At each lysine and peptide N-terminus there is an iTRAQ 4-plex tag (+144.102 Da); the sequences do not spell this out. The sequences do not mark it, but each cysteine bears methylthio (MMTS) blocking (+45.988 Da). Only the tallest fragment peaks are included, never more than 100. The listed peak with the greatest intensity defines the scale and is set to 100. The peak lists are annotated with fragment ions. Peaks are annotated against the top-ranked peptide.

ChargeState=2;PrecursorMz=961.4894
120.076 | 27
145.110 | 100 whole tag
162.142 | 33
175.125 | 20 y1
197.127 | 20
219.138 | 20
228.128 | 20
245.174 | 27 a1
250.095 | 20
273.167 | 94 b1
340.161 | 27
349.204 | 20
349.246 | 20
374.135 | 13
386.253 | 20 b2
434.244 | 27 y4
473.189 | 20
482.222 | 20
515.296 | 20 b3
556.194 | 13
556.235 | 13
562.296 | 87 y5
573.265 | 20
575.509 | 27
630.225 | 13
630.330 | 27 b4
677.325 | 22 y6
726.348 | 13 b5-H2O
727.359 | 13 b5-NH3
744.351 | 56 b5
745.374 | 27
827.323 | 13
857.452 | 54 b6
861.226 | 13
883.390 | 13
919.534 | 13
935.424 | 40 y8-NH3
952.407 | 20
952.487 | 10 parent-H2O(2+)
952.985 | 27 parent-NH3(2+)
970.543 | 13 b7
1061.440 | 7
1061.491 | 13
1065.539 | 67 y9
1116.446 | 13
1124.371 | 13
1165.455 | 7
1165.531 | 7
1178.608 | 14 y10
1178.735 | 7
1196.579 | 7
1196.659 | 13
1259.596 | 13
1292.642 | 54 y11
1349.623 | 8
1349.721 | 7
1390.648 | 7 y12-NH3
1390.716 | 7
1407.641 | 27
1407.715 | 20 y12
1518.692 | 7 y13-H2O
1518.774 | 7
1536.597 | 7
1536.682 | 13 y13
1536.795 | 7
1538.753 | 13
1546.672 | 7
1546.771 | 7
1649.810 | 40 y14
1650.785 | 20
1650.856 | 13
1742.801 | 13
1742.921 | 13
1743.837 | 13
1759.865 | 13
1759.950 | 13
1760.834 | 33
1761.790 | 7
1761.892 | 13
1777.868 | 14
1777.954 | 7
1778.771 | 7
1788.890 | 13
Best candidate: QIEDNLLQFDQATSR (99%)
Calculated mass: 1920.9663 Da; Order not shown by the fragments: Q8-F9, A12-S14

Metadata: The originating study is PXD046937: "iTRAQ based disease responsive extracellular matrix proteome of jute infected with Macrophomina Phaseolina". Sample organism: Corchorus olitorius. Recorded for this sample: run type: fraction series; material: seedling extracellular matrix; extract: CaCl2-extracted cell wall proteins; itraq mix: uninfected control (114), Macrophomina phaseolina infected 24 h (115), 48 h (116), 96 h (117); fraction: SCX fraction 5. Proteolysis was carried out with trypsin. The instrument in this experiment was TripleTOF 6600.